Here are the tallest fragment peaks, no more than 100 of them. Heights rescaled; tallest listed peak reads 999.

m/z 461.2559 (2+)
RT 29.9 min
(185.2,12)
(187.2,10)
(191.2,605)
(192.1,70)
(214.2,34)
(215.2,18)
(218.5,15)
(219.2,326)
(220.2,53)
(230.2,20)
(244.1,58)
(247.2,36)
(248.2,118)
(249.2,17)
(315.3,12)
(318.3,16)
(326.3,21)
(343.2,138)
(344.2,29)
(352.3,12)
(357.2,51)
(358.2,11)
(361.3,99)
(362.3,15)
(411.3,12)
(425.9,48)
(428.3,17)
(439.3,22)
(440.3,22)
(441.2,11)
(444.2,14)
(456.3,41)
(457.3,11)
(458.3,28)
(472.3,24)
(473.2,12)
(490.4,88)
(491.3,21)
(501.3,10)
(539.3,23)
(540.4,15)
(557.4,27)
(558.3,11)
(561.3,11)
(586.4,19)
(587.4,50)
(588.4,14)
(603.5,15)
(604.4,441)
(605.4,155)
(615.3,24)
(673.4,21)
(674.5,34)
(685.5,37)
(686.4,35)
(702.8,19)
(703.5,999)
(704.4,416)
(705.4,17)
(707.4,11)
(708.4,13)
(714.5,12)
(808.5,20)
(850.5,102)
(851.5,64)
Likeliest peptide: AFVNELTK, 0.99
Modified residues: none
Chemical formula: C42H68N10O13
Theoretical neutral mass: 920.4967 Da
Matched intensity: 80%
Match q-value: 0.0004
Neutral mass: 920.497 Da
Order taken from the database: T7-K8
Peaks accounted for: y2 248.2, y3 361.3, y4 490.4, y5 604.4, y6 703.5, y7 850.5, y7(2+) 425.9, b2 219.2, b6 674.5, y2-H2O 230.2, y4-H2O 472.3, y5-NH3 587.4, y6-H2O 685.5, a2 191.2, y3-H2O or y6-H2O(2+) 343.2, y3 13C 362.3, y4 13C 491.3, y5-NH3 13C 588.4, y5 13C 605.4, y6 13C 704.4, y7 13C 851.5

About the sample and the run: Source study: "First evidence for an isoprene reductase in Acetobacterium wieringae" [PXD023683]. The sample: organism: enrichment culture (Acetobacterium wieringae and Comamonas sp.); material: cells; medium: H2/bicarbonate minimal medium; treatment: no isoprene; time: 10 days. Proteins were proteolysed with trypsin. Fragmentation: HCD; instrument: Orbitrap Fusion Lumos. Fragment tolerance: 0.5 m/z.